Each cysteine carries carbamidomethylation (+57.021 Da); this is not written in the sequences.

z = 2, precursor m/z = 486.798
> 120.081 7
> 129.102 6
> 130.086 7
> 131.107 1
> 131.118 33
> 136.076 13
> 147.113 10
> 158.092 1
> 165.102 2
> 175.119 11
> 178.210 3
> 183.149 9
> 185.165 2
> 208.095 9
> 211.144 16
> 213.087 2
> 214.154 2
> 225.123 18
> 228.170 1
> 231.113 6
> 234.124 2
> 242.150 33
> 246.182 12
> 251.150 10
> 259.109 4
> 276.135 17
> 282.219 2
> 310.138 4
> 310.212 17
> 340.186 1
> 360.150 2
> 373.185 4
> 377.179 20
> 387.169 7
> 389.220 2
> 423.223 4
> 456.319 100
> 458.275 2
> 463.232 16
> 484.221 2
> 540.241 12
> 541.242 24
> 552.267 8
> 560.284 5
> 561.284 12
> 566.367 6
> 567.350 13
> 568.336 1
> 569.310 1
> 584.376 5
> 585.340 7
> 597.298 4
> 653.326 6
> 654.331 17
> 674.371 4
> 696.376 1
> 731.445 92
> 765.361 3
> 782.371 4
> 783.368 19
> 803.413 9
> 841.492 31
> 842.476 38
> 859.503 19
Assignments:
mz,ion
120.081,imm. F
129.102,y(1)-H2O
130.086,y(1)-NH3
147.113,y(1)
183.149,internal PL-CO
211.144,internal PL
214.154,a(2)
225.123,b(2)-NH3
228.170,y(2)-H2O
242.150,b(2)
246.182,y(2)
276.135,internal QF
310.212,internal PLV
373.185,internal FQP
389.220,b(3)
456.319,y(4)
567.350,y(5)-NH3
584.376,y(5)
597.298,b(5)-NH3
731.445,y(6)
842.476,y(7)-NH3
859.503,y(7)
Likeliest peptide: LQFQPLVK (prob. 0.99)
Modified residues: none | Calculated mass: 971.5804 Da | Intensity explained: 57% | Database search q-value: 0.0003 | Protein: Protein FAM114A2 (LOC113506397, A0A7E5WXM5) | Residues: 435-442 | Observed mass: 971.581 Da | Residues whose order the peaks leave open: P5-L6

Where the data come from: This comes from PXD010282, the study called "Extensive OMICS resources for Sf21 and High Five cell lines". The study's record names Spodoptera frugiperda and Trichoplusia ni. Recorded for this sample: strain: High Five; material: cells; extract: tryptic peptides, high pH reversed-phase prefractionated; method: MaxQuant Andromeda peak list, HCD FTMS. Digestion of the proteins employed trypsin. Where isotope peaks gave a fragment's charge, it was converted to its singly charged m/z.